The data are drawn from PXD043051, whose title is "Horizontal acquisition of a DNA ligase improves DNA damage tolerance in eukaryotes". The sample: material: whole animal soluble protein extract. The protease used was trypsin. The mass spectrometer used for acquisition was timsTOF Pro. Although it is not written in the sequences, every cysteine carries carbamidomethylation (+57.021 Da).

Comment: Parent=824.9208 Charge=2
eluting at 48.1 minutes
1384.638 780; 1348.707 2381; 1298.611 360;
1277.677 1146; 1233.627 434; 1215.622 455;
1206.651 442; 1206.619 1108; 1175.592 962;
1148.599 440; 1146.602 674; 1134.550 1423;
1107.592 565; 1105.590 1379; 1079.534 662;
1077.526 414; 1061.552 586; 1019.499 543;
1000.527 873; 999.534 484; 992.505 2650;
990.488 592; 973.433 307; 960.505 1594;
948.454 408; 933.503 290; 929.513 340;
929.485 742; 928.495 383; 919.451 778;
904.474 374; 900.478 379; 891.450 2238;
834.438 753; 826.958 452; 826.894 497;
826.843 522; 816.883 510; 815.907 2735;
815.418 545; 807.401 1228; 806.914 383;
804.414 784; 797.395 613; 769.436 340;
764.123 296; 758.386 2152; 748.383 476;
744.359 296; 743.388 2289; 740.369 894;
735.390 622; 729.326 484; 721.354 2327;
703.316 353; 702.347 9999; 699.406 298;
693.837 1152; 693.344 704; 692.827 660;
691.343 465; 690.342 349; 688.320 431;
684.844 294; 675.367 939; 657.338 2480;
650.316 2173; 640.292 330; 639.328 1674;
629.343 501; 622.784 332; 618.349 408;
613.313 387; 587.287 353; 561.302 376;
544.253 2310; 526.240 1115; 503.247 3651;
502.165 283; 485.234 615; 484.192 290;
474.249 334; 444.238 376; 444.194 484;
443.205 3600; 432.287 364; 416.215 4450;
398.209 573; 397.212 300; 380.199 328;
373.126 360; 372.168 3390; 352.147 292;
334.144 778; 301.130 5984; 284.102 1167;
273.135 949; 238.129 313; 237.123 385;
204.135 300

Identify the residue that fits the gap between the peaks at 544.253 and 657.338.
Measured gap 113.085 versus residue mass 113.084: a match to leucine or isoleucine (L/I).

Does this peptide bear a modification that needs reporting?
No reportable modification.

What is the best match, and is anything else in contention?
YHAATITGLAFSPDGK - 99%

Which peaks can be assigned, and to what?
301.130 (b2); 416.215 (y4); 503.247 (y5); 443.205 (b4); 372.168 (b3); 992.505 (y10); 657.338 (b6); 1348.707 (y14); 721.354 (y7); 544.253 (b5); 743.388 (y15²⁺); 891.450 (y9); 650.316 (y6); 758.386 (b7); 1105.590 (y11); 1277.677 (y13); 526.240 (b5-H2O); 273.135 (a2); 740.369 (b7-H2O); 834.438 (y8); 1146.602 (b11); 485.234 (y5-H2O); 797.395 (b8-H2O); 398.209 (y4-H2O); 629.343 (a6); 999.534 (b10); 1215.622 (b12-H2O); 1206.651 (y12); 1233.627 (b12); 928.495 (b9); 204.135 (y2)

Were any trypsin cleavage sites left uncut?
No, none.